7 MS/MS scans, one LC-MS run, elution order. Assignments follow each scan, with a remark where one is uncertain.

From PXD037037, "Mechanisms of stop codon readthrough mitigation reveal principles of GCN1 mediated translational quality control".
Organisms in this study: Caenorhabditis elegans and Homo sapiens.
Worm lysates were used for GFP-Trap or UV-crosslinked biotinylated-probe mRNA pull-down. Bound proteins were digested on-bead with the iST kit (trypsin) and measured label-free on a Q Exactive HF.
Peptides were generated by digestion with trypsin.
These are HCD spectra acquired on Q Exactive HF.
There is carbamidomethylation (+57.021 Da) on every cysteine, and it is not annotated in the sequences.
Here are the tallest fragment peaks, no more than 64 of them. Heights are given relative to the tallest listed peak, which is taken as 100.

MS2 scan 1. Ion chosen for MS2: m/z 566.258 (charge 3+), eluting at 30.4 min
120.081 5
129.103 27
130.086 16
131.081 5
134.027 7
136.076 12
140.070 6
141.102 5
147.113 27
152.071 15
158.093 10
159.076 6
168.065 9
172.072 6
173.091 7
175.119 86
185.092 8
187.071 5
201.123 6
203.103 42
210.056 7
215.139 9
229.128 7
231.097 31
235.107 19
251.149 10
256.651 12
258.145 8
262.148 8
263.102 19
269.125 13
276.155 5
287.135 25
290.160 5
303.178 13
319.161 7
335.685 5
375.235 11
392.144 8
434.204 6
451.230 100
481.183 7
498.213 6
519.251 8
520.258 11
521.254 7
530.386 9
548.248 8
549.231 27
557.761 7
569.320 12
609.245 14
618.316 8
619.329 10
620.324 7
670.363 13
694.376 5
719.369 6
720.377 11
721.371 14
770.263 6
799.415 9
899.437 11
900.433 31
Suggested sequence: RCYQCQETGHISR at M+2 - 0.98
PTMs: only the fixed ones
Bond coverage: 8 of 12
From protein: CCHC-type domain-containing protein (CELE_K08D12.3, Q966I7)
Order not shown by the fragments: R1-C2, Y3-Q6
Fragment assignments: y1 175.119; y6 670.363; y5 569.320; y4^2 256.651; imm Y 136.076; y3 375.235; y1-NH3 158.093; y7 799.415; y2 262.148; b2^2 159.076; y5-H2O^2 276.155; y6^2 335.685

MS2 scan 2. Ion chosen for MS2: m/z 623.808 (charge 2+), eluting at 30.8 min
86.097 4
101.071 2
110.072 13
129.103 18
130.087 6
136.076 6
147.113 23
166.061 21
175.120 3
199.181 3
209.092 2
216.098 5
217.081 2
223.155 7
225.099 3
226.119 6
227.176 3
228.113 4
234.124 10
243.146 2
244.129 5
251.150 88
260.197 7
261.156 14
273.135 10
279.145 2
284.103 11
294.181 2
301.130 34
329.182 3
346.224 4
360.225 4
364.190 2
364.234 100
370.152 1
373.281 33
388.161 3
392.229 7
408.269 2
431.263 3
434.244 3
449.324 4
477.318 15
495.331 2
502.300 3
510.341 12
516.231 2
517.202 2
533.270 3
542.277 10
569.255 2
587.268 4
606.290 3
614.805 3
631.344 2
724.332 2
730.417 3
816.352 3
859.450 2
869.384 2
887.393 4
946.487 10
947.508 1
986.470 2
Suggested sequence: YHSEVEAAVNK - 0.99
PTMs: none
Bond coverage: 10 of 10
From protein: Ferritin (ftn-2, Q9TYS3)
Cleavage: one end was not made by the enzyme
Order not shown by the fragments: none
Fragment assignments: b2 301.130; y1 147.113; y1-H2O 129.103; y2 261.156; imm H 110.072; a2 273.135; y9 946.487; y10^2 542.277; imm Y 136.076; y1-NH3 130.087; y2-NH3 244.129; b8 887.393; y3 360.225; y10-H2O^2 533.270; y7 730.417; b3 388.161; b7 816.352; y5 502.300; parent-H2O^2 614.805; y4 431.263; b4 517.202; y6 631.344; b8-H2O 869.384; y2-H2O 243.146; y8 859.450; b9 986.470; b3-H2O 370.152

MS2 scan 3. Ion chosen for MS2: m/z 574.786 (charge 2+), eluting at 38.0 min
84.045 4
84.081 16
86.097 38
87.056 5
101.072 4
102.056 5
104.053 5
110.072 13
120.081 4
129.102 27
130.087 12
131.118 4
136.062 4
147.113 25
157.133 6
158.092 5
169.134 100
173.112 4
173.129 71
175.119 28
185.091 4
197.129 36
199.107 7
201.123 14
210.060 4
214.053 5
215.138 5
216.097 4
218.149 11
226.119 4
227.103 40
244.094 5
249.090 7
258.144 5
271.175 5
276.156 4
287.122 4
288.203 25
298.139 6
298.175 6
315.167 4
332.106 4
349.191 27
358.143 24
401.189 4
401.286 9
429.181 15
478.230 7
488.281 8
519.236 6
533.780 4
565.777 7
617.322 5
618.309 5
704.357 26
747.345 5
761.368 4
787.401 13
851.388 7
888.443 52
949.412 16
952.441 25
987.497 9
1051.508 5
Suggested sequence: PVTM(+15.99)SEAEIR - 0.99
PTMs: oxidation on M4
Bond coverage: 8 of 9
From protein: Serine/threonine-protein phosphatase PP1-alpha (gsp-1, Q27497)
Order not shown by the fragments: A7-E8
Fragment assignments: a2 169.134; y8-CH4SO 888.443; imm L/I 86.097; b2 197.129; y1 175.119; y6 704.357; y8 952.441; y2 288.203; y4 488.281; y7 851.388; parent-H2O^2 565.777; b3 298.175; y2-NH3 271.175; imm M 104.053; imm E 102.056; y5 617.322; y9 1051.508; y1-NH3 158.092; imm E-H2O 84.045

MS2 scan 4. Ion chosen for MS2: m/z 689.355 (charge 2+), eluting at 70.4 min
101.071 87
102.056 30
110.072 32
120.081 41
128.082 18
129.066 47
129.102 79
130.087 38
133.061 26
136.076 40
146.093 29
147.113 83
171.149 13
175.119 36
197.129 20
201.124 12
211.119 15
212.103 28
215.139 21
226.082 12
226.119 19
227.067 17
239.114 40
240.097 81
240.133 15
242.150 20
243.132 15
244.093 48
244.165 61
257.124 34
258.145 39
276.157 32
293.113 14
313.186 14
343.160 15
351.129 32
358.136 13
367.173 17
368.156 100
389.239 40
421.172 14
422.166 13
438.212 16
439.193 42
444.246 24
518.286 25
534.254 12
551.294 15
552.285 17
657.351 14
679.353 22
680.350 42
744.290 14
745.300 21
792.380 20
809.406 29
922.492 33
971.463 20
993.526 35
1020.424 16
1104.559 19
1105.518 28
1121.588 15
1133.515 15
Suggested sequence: unidentified

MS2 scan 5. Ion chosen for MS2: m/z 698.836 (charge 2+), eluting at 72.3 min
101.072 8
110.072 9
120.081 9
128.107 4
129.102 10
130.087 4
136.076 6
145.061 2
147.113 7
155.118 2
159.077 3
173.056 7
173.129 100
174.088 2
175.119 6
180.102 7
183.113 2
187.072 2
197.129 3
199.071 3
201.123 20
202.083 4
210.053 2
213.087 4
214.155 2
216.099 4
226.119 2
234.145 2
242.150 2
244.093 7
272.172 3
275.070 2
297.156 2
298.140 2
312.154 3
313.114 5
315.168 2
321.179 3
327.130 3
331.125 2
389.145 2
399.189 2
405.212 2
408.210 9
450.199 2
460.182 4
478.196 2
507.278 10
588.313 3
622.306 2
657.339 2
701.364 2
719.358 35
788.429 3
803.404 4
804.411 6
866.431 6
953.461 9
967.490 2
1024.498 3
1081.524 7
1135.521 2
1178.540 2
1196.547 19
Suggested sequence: TVN(+0.98)GASFPDVSSSK - 0.98
PTMs: deamidation on N3
Bond coverage: 12 of 13
From protein: EGF-like domain-containing protein (CELE_R09H10.5, Q21884)
Order not shown by the fragments: T1-V2
Fragment assignments: a2 173.129; y7 719.358; b2 201.123; y12 1196.547; y1-H2O 129.102; y5 507.278; y4 408.210; y9 953.461; imm F 120.081; internal N(+0.98)GA 244.093; y1 147.113; internal N(+0.98)G 173.056; y11 1081.524; y8 866.431; internal GAS 216.099; internal PD 213.087; y1-NH3 130.087; y3 321.179; internal PDV 312.154; y10 1024.498; internal AS 159.077; internal N(+0.98)GAS 331.125; y12-H2O 1178.540; internal N(+0.98)G-CO 145.061; internal PDVS 399.189; y2 234.145; b2-H2O 183.113; y6 622.306; b3-H2O 298.140

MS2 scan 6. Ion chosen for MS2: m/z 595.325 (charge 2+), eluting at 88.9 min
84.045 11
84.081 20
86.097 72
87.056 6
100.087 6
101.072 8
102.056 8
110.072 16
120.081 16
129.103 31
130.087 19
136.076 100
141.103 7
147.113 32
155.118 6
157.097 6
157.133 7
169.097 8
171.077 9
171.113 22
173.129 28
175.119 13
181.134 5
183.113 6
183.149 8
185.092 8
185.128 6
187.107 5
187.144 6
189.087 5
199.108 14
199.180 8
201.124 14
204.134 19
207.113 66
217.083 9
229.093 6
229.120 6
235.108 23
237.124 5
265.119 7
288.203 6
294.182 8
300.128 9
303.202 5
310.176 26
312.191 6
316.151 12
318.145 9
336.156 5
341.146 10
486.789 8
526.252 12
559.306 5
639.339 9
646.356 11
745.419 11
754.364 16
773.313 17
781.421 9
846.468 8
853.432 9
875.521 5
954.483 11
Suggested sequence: TDPSLVQSLTK at M+1 - 0.45; alternatively something unlisted - 0.55
Fragment assignments: imm L/I 86.097; y1 147.113; y1-H2O 129.103; imm K-NH3 84.081; y1-NH3 130.087; imm Q-NH3 84.045; b2 217.083; imm Q 101.072; y9^2 486.789; a2 189.087; y5-NH3 559.306; y8 875.521

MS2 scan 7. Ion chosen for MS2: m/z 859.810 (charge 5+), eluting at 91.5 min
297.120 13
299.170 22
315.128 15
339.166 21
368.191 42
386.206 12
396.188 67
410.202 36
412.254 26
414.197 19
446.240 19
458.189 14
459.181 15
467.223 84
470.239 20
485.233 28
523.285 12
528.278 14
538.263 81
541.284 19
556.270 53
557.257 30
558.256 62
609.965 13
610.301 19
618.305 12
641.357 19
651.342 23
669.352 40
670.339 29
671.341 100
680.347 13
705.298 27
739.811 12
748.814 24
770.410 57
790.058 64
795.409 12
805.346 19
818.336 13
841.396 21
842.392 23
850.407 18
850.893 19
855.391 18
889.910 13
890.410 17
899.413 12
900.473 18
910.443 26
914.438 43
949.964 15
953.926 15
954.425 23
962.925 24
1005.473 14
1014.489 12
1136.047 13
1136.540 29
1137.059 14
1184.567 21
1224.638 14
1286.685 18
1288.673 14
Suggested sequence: HLDEALYGEDHESIVSEPPFQAPSHVSSSHVTSHVSSHR at M+3 - 0.90
PTMs: none
Bond coverage: 10 of 38
From protein: G domain-containing protein (C18B2.5, H2KYV3)
Order not shown by the fragments: H1-Y7, E9-E12, V15-E17, P19-Q21, P23-V31, T32-R39
Fragment assignments: internal HESI 467.223; y22^3 790.058; y17^2 914.438; y21^2+i 1136.540; b12^2 705.298; y8 910.443; b17^2 962.925; b13^2 748.814; b7 842.392; b17-H2O^2+i 954.425; y22^2 1184.567; internal PPFQ 470.239; b14^2 805.346; y17^3+i 610.301; b17-H2O^2 953.926; y18^2 949.964; y19-NH3^2 1005.473; y21^2 1136.047; y17^3 609.965; b13-H2O^2 739.811; b8 899.413